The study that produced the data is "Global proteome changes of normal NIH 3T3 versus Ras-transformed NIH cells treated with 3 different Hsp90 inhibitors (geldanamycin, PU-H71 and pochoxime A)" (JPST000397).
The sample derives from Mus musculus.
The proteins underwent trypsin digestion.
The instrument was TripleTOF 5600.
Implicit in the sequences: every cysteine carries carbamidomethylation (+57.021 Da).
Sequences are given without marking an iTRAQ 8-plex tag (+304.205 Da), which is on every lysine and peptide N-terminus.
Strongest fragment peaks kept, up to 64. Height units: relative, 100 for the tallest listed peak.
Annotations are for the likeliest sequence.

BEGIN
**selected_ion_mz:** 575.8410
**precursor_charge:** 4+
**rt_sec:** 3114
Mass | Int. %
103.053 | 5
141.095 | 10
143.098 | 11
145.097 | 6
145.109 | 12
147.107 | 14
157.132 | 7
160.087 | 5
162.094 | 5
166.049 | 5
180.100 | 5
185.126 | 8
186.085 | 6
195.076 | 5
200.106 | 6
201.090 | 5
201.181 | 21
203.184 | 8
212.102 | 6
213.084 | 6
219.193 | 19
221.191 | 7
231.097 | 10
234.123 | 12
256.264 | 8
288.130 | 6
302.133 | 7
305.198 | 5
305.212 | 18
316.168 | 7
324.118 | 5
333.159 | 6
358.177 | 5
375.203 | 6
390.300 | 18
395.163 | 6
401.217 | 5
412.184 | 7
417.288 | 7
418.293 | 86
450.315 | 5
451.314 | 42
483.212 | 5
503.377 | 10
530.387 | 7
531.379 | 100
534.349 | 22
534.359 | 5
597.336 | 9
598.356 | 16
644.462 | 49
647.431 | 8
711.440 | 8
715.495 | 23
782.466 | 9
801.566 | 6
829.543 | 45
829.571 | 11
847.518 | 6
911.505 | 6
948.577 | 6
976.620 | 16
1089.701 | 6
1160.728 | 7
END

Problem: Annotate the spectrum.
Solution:
int LA-CO 157.132
int LA 185.126
int AN 186.085
int TE-H2O 213.084
int TE 231.097
int TEA 302.133
whole tag 305.212
int NFL 375.203
a(1) 390.300
b(1) 418.293
y(1) 451.314
a(2) 503.377
b(2) 531.379
y(2)-CH4SO 534.349
y(8)-H2O 2+ 597.336
y(2) 598.356
b(3) 644.462
y(3) 711.440
b(4) 715.495
y(4) 782.466
b(5) 829.543
y(5)-CH4SO 847.518
y(5) 911.505
b(6) 976.620
b(7) 1089.701
b(8) 1160.728

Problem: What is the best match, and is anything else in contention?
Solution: ILLANFLAQTEALM(+15.99)K [99%]

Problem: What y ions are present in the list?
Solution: y1, y2, y3, y4 and y5.